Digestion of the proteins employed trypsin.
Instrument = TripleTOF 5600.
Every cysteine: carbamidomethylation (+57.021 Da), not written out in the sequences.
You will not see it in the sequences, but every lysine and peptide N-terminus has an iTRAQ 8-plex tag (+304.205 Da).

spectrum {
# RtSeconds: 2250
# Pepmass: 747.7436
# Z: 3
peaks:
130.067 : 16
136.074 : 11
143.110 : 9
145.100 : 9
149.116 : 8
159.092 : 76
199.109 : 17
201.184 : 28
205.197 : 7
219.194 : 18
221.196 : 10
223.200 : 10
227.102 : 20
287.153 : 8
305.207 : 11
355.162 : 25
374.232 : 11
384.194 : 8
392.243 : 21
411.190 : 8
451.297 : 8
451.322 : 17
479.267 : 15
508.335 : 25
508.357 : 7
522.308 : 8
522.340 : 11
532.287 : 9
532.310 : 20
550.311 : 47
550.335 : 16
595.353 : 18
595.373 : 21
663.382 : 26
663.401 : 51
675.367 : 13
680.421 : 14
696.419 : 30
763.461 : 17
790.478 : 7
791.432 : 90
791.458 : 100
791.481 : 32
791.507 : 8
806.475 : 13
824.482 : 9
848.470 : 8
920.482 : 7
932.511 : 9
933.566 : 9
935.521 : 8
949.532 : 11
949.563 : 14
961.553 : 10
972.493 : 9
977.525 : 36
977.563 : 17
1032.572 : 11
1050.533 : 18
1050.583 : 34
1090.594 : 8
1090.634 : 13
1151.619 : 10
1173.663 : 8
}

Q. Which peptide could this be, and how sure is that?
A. SSALQWLTPEQTSGK
Est. probability: 99%

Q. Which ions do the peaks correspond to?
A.
159.092: Imm-W
199.109: internal-TP
227.102: internal-PE
355.162: internal-PEQ
392.243: b1
451.322: y1
508.335: y2
532.310: b3-H2O
550.311: b3
595.373: y3
663.401: b4
696.419: y4
763.461: a5
791.458: b5
806.475: y5-H2O
824.482: y5
935.521: y6-H2O
977.525: b6
1032.572: y7-H2O
1050.583: y7
1090.634: b7
1151.619: y8
1173.663: b8-H2O

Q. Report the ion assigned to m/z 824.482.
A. The identity of the m/z 824.482 peak is y5: the last 5 residues (QTSGK), charge 1+.